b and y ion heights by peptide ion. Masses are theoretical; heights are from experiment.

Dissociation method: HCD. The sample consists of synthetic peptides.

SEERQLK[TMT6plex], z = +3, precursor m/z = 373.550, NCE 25
[217.082, 11] "b2+"
[315.646, 2] "b5++"
[376.276, 28] "y1+"
[387.263, 13] "y4++"
[451.785, 100] "y5++"
[489.360, 7] "y2+"
[502.226, 2] "b4+"
[516.306, 34] "y6++"
[617.418, 3] "y3+"
[630.284, 6] "b5+"

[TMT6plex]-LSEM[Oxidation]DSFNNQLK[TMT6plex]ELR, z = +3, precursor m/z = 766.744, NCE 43
[175.119, 93] "y1+"
[288.203, 100] "y2+"
[343.254, 78] "b1+"
[387.755, 3] "y4++"
[417.246, 15] "y3+"
[430.286, 57] "b2+"
[444.297, 3] "y5++"
[508.327, 3] "y6++"
[559.329, 57] "b3+"
[565.348, 6] "y7++"
[622.370, 5] "y8++"
[695.904, 8] "y9++"
[739.420, 20] "y10++"
[774.503, 8] "y4+"
[796.933, 4] "y11++"
[821.391, 7] "b5+"
[887.588, 8] "y5+"
[908.423, 3] "b6+"
[1015.646, 3] "y6+"
[1129.689, 5] "y7+"
[1243.732, 6] "y8+"

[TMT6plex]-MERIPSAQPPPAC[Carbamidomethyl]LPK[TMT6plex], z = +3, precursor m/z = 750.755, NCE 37
[237.168, 2] "y2++"
[323.681, 6] "b3++"
[361.211, 3] "b1+"
[376.276, 72] "y1+"
[380.223, 2] "b4++"
[457.770, 6] "y6++"
[472.265, 4] "b6++"
[473.328, 100] "y2+"
[490.253, 5] "b2+"
[506.297, 54] "y7++"
[507.784, 10] "b7++"
[554.823, 22] "y8++"
[571.813, 56] "b8++"
[586.413, 12] "y3+"
[620.339, 34] "b9++"
[646.354, 7] "b3+"
[668.866, 10] "b10++"
[717.392, 3] "b11++"
[746.443, 13] "y4+"
[752.911, 4] "b12++"
[759.438, 3] "b4+"
[817.480, 11] "y5+"
[832.926, 4] "b13++"
[856.491, 2] "b5+"
[914.533, 30] "y6+"
[943.523, 3] "b6+"
[1011.586, 22] "y7+"
[1014.560, 12] "b7+"
[1108.639, 8] "y8+"
[1142.619, 35] "b8+"
[1239.672, 1] "b9+"

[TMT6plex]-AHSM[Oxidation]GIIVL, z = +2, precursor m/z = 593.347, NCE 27
[231.170, 6] "y2+"
[336.670, 2] "b4++"
[344.254, 2] "y3+"
[365.181, 13] "b5++"
[421.723, 83] "b6++"
[438.266, 2] "b2+"
[478.265, 100] "b7++"
[527.799, 31] "b8++"
[729.355, 1] "b5+"
[842.439, 9] "b6+"
[955.523, 6] "b7+"

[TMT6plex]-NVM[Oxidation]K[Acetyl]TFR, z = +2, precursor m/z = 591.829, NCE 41
[175.119, 98] "y1+"
[322.187, 41] "y2+"
[344.213, 100] "b1+"
[423.235, 15] "y3+"
[443.282, 71] "b2+"
[590.317, 13] "b3+"
[593.341, 29] "y4+"
[760.422, 7] "b4+"
[861.470, 5] "b5+"

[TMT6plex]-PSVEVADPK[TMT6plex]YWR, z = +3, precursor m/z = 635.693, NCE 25
[175.119, 2] "y1+"
[489.790, 100] "y5++"
[582.822, 1] "y7++"
[632.356, 3] "y8++"
[642.366, 3] "b4+"
[691.408, 1] "b9++"
[741.434, 1] "b5+"
[772.940, 2] "b10++"
[865.980, 3] "b11++"
[927.498, 47] "b7+"

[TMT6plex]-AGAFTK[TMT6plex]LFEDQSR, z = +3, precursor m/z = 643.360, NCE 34
[120.081, 5] "F immonium"
[175.119, 26] "y1+"
[262.151, 4] "y2+"
[301.207, 15] "b1+"
[358.229, 4] "b2+"
[390.210, 100] "y3+"
[429.266, 8] "b3+"
[505.237, 17] "y4+"
[517.824, 30] "b6++"
[574.366, 33] "b7++"
[576.334, 5] "b4+"
[626.348, 5] "y8++"
[634.279, 5] "y5+"
[647.900, 21] "b8++"
[676.872, 5] "y9++"
[677.382, 5] "b5+"
[712.421, 23] "b9++"
[750.406, 3] "y10++"
[769.935, 74] "b10++"
[781.348, 6] "y6+"
[785.925, 2] "y11++"
[814.436, 12] "y12++"
[833.964, 10] "b11++"
[877.480, 13] "b12++"
[894.432, 4] "y7+"

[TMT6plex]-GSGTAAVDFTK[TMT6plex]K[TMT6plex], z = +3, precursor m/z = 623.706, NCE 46
[287.192, 36] "b1+"
[374.224, 30] "b2+"
[376.276, 100] "y1+"
[417.794, 7] "y3++"
[431.245, 24] "b3+"
[491.328, 43] "y4++"
[532.293, 71] "b4+"
[548.842, 5] "y5++"
[603.330, 94] "b5+"
[674.367, 91] "b6+"
[733.534, 12] "y2+"
[747.422, 5] "b11++"
[773.435, 33] "b7+"
[834.581, 8] "y3+"
[888.462, 91] "b8+"
[981.650, 11] "y4+"
[1035.531, 15] "b9+"
[1096.677, 14] "y5+"
[1136.578, 6] "b10+"
[1266.782, 9] "y7+"

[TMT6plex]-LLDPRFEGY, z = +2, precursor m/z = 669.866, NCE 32
[343.254, 3] "b1+"
[456.338, 3] "b2+"
[571.365, 99] "b3+"
[768.367, 100] "y6+"

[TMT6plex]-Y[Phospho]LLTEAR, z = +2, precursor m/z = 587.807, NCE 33
[175.119, 31] "y1+"
[246.156, 100] "y2+"
[375.199, 7] "y3+"
[473.200, 8] "b1+"
[476.246, 6] "y4+"
[586.284, 10] "b2+"
[589.330, 4] "y5+"
[699.368, 14] "b3+"
[702.414, 5] "y6+"
[800.416, 8] "b4+"
[929.458, 39] "b5+"
[1000.495, 12] "b6+"

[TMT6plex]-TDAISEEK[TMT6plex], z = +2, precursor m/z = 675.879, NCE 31
[331.218, 20] "b1+"
[376.276, 63] "y1+"
[446.245, 100] "b2+"
[505.318, 36] "y2+"
[517.282, 43] "b3+"
[630.366, 54] "b4+"
[721.393, 75] "y4+"
[834.477, 41] "y5+"
[846.441, 45] "b6+"
[905.514, 97] "y6+"
[975.483, 39] "b7+"
[1020.541, 41] "y7+"

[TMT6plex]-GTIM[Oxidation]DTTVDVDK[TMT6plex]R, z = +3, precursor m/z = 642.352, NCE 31
[175.119, 7] "y1+"
[266.692, 100] "y2++"
[287.192, 2] "b1+"
[324.206, 3] "y3++"
[373.740, 42] "y4++"
[388.239, 3] "b2+"
[431.253, 2] "y5++"
[480.787, 3] "y6++"
[501.323, 5] "b3+"
[531.311, 3] "y7++"
[532.377, 4] "y2+"
[581.835, 42] "y8++"
[639.349, 2] "y9++"
[647.404, 1] "y3+"
[648.359, 2] "b4+"
[746.472, 1] "y4+"
[763.386, 10] "b5+"
[769.408, 1] "y11++"
[819.932, 1] "y12++"
[861.499, 3] "y5+"
[864.433, 2] "b6+"
[875.969, 6] "b12++"
[960.568, 1] "y6+"
[965.481, 2] "b7+"
[1064.550, 1] "b8+"
[1179.576, 9] "b9+"
[1393.672, 10] "b11+"

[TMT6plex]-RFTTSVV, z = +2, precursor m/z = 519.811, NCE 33
[118.086, 18] "y1+"
[217.155, 16] "y2+"
[368.221, 9] "b4++"
[386.271, 5] "b1+"
[411.737, 78] "b5++"
[461.271, 100] "b6++"
[533.340, 2] "b2+"
[634.387, 2] "b3+"
[735.435, 4] "b4+"
[822.467, 21] "b5+"
[921.536, 11] "b6+"